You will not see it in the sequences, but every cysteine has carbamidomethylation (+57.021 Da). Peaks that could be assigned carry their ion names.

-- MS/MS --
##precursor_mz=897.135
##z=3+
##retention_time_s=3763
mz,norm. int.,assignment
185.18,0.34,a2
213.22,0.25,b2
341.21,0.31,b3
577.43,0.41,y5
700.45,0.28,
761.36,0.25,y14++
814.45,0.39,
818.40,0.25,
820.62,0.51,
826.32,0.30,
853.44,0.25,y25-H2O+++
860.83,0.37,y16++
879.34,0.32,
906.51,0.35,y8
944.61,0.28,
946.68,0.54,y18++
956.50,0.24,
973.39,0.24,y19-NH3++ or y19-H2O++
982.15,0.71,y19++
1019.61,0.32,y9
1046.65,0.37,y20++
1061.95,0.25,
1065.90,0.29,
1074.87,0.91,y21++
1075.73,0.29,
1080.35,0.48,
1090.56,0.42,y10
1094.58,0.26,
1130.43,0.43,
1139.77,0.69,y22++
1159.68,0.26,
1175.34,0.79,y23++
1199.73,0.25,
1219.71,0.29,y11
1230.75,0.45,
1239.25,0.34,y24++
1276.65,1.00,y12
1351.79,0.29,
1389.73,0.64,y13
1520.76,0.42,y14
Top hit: IVQAEGEATAAQMIGEALSKNPGYIK [almost certain]
Mods: none; Monoisotopic mass: 2688.3793 Da; Explained intensity: 64%; Cleavages seen: 16 of 25; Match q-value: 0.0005; Species: Pogona vitticeps; Neutral mass: 2688.383 Da; Order not shown by the fragments: I1-V2, T9-A10, A11-Q12, S19-N21, P22-K26

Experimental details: Organism: Pogona vitticeps. Protein digestion was performed with trypsin. Tandem mass spectra were obtained on Orbitrap Fusion Lumos. Fragment masses are of low resolution, good to about 0.5 m/z.